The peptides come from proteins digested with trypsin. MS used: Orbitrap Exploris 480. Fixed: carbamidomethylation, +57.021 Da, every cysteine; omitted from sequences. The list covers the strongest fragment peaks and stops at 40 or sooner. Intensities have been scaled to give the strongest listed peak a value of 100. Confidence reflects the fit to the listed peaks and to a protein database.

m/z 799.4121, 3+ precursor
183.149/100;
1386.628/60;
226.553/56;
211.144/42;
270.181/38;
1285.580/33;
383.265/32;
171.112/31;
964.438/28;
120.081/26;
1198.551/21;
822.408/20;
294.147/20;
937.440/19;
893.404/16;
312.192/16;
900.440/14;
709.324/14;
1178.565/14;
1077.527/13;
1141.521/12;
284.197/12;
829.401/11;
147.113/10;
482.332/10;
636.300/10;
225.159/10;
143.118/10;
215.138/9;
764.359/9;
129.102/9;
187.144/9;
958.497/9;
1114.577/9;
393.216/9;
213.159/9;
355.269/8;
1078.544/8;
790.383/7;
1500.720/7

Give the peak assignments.
b3+ 270.181
b4+ 383.265
b2+ 171.112
y8+ 964.438
imm F 120.081
y2+ 294.147
y7+ 893.404
y8-CH4SO+ 900.440
y10+ 1178.565
y9+ 1077.527
int AVL 284.197
y7-CH4SO+ 829.401
y1+ 147.113
b5+ 482.332
y5+ 636.300
a2+ 143.118
y6+ 764.359
y1-H2O+ 129.102
b11+ 958.497
y10-CH4SO+ 1114.577
y3+ 393.216
a4+ 355.269

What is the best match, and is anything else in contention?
{"VAVLVSSGMGGFLTLAEQNEVM(ox)K": "almost certain, 99%"}

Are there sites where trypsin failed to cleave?
There are none.

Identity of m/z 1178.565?
That peak, m/z 1178.565, is y10+: the last 10 residues (TLAEQNEVMK), charge 1+.